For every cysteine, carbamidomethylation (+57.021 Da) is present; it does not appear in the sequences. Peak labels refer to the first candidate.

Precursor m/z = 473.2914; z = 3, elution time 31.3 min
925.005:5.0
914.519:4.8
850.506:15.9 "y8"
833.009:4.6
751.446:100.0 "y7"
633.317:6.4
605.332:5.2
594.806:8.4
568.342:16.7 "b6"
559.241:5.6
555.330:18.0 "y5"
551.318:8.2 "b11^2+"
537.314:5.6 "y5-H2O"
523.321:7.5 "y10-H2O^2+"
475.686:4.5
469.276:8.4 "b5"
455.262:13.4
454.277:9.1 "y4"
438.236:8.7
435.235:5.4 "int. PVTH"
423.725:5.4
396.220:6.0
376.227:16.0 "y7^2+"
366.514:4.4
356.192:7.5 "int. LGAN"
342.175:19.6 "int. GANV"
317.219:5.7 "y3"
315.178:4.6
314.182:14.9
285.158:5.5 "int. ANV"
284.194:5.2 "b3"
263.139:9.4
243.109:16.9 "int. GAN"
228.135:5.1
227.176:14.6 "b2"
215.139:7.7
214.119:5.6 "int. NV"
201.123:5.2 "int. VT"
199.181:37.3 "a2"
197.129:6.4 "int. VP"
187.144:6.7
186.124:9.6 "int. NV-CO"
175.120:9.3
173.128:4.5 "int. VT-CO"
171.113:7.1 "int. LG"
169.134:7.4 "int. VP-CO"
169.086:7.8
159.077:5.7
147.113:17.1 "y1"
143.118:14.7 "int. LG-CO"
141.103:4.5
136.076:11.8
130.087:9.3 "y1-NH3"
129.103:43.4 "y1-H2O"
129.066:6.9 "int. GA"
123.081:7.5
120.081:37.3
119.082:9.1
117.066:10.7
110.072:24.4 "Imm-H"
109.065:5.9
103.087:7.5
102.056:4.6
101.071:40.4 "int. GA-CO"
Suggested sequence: ILGANVVPVTHGLK, probability 99%
PTMs: none; Theoretical neutral mass: 1416.8453 Da; Error: +5.0 ppm; Cleavages seen: 9 of 13; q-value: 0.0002; Neutral mass: 1416.852 Da

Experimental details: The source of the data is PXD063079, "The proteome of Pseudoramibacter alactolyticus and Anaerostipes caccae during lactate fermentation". Organisms in this study: Anaerostipes caccae and Pseudoramibacter alactolyticus. Sample details: material: cells; time: mid-exponential phase. Proteolytic enzyme: trypsin. These are HCD spectra acquired on Q Exactive.